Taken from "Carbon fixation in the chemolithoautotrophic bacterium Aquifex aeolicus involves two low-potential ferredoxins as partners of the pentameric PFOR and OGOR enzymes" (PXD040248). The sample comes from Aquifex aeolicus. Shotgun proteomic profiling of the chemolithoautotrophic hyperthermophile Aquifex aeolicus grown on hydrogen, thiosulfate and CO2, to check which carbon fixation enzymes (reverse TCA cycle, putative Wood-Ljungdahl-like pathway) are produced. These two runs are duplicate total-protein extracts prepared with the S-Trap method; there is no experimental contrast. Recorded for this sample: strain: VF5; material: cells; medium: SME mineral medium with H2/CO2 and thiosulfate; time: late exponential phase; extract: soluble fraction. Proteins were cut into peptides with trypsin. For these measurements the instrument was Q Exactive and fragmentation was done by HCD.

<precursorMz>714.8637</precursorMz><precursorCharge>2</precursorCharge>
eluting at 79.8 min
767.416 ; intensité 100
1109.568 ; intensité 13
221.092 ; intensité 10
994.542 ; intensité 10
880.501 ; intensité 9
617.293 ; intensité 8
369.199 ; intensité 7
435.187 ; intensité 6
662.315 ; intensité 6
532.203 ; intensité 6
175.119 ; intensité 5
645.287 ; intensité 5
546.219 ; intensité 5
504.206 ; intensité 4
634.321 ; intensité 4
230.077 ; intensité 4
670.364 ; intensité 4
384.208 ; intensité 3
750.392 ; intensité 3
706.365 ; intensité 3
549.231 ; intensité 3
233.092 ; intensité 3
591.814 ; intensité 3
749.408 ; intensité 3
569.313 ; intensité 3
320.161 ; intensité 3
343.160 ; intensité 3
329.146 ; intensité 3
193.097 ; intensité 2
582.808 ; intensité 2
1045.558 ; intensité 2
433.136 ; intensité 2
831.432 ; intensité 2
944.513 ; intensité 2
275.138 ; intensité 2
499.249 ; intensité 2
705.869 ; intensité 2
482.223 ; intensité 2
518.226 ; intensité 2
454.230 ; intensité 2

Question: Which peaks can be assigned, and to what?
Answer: 175.119 y1+ +R, 369.199 y3+ +GH, 569.313 y5+ +SI, 670.364 y6+ +T, 767.416 y7+ +P, 384.208 y7++, 880.501 y8+ +L, 994.542 y9+ +N, 1109.568 y10+ +D, 221.092 b2+ +YG, 320.161 b3+ +V, 435.187 b4+ +D, 549.231 b5+ +N, 662.315 b6+ +L, 749.408 y7-H2O+, 750.392 y7-NH3+, 532.203 b5-NH3+, 645.287 b6-NH3+, 193.097 a2+, 634.321 a6+, 230.077 DN internal, 329.146 VDN internal, 343.160 DNL internal

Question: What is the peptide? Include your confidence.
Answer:
1. YGVDNLPTSIGHR (confident, 99%)

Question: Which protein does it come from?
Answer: Cytochrome-c peroxidase (ENJ61_09355, A0A7C5L3X4), residues 84 to 96.

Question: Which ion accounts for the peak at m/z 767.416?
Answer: The ion at m/z 767.416 is y7+, corresponding to the last 7 residues (PTSIGHR), charge 1+.

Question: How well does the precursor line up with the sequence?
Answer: Since the calculated m/z is 714.8651, the error works out to -2.0 ppm.